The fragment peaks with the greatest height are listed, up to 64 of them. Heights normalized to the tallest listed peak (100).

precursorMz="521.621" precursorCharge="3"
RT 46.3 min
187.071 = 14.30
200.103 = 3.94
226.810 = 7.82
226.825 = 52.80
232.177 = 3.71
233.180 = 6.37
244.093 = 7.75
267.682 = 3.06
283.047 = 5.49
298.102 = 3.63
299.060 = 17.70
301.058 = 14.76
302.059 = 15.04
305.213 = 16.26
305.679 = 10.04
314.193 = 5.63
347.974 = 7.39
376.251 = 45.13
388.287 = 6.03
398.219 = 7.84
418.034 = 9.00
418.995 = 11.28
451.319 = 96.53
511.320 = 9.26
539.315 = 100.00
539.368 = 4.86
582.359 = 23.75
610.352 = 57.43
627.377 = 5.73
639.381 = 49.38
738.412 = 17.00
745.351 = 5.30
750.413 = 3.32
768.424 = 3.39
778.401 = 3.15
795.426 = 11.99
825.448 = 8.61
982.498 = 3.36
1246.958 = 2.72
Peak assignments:
187.071	int(GE)
200.103	int(AQ)
244.093	int(GEG)
305.213	tag ion
376.251	b1
451.319	y1
511.320	a2
539.315	b2
582.359	y2
610.352	b3
639.381	y3
738.412	b4
750.413	y4-H2O
768.424	y4
778.401	b5-NH3
795.426	b5
825.448	y5
Match: [+304.2071]-AYAQGEGMK[+304.2071] 0.99
Monoisotopic mass: 1561.8420 Da; Intensity explained: 69%; Backbone bonds with an ion: 8 of 8; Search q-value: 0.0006; Termini: one end was not made by the enzyme; Order not fixed by the main ion series: none

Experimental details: Protein cleavage by trypsin. Acquired on Orbitrap Fusion Lumos.